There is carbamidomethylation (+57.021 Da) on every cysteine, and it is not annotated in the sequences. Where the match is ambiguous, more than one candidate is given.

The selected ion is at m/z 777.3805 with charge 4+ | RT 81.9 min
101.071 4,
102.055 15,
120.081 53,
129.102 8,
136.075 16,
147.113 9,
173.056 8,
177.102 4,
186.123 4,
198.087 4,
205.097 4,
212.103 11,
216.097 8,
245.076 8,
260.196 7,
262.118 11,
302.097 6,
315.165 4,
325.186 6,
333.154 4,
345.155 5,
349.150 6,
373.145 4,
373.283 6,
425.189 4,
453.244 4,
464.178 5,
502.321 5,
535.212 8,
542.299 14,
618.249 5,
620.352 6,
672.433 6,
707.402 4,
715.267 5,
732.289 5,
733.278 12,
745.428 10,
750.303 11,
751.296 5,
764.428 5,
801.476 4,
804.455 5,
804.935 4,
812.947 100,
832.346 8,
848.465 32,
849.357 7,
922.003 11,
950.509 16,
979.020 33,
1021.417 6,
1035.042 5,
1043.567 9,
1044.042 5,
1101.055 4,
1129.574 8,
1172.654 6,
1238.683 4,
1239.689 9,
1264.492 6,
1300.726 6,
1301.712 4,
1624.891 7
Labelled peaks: 147.11 y1 +K; 260.20 y2 +L; 373.28 y3 +L; 502.32 y4 +E; 672.43 y6 +GL; 801.48 y7 +E; 1172.65 y10 +ENK; 1300.73 y11 +Q; 707.40 y12^2 +I; 764.43 y13^2 +N; 1624.89 y14 +P; 812.95 y14^2; 542.30 y14^3; 848.47 y15^2 +A; 922.00 y16^2 +F; 950.51 y17^2 +G; 979.02 y18^2 +G; 1101.06 y20^2 +DE; 1129.57 y21^2 +G; 349.15 b3 +YGQ; 464.18 b4 +D; 535.21 b5 +A; 750.30 b7 +TN; 849.36 b8 +V; 1021.42 b10 +GD; 1264.49 b13 +EGG; 129.10 y1-H2O; 1035.04 y19-NH3^2; 618.25 b6-H2O; 732.29 b7-H2O; 733.28 b7-NH3; 832.35 b8-NH3; 173.06 internal GD; 177.10 internal GF-CO; 198.09 internal TN-H2O; 205.10 internal GF; 212.10 internal PN; 216.10 internal TN; 245.08 internal DE; 262.12 internal GGF; 302.10 internal GDE; 315.17 internal TNV; 325.19 internal PNI; 333.15 internal GGFA; 453.24 internal PNIQ; 101.07 Imm-Q; 102.06 Imm-E; 120.08 Imm-F; 136.08 Imm-Y
Plausible peptides:
1. YGQDATNVGDEGGFAPNIQENKEGLELLK (firm, 99%)
Mods: none; Formula: C134H208N36O49; Monoisotopic mass: 3105.4891 Da; Mass error: +1.2 ppm; Bond coverage: 22 of 28; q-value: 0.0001; Source protein: phosphopyruvate hydratase (AXG93_1783s1050, A0A176VF03); Residues: 384-412; Precursor neutral mass: 3105.493 Da; Residues whose order the peaks leave open: Y1-Q3, T6-N7, E20-K22, G24-L25

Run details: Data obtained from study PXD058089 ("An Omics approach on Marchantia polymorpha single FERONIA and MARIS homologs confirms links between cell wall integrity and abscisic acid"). Sample: Marchantia polymorpha. Experimental condition: run type: fraction series; material: thallus with rhizoids; pooled conditions: Tak-1, Tak-2, Mpfer-1, Mpmri-1; extract: strong cation exchange fractionation; fraction: SCX fraction 6. The digesting enzyme was trypsin. Instrument: Q Exactive Plus (fragmentation by HCD).